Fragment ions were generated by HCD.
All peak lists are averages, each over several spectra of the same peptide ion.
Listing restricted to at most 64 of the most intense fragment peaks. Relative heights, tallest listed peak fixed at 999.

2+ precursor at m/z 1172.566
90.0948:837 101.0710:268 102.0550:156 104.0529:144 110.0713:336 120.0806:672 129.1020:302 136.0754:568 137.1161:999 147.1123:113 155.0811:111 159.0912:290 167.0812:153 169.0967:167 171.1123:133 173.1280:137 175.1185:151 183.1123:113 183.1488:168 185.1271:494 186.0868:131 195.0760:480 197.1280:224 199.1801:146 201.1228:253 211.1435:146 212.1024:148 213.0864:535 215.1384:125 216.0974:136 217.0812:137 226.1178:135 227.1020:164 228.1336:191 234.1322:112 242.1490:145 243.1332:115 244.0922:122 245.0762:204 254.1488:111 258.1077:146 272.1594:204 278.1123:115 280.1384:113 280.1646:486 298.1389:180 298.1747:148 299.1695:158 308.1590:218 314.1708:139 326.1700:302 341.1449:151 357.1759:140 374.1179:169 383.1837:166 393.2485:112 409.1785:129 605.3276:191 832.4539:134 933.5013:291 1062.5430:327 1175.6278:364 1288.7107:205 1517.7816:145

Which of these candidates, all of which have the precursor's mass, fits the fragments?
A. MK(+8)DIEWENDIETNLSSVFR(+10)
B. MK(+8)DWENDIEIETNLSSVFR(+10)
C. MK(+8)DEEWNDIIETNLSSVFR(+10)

Option C, MK(+8)DEEWNDIIETNLSSVFR(+10).

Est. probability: 98%
Assigned peaks: 102.0550 [E immonium], 104.0529 [M immonium], 120.0806 [F immonium], 159.0912 [W immonium], 185.1271 [y1+], 374.1179 [internal-DEE], 383.1837 [b3+], 605.3276 [y5+], 832.4539 [y7+], 933.5013 [y8+], 1062.5430 [y9+], 1175.6278 [y10+], 1288.7107 [y11+], 1517.7816 [y13+]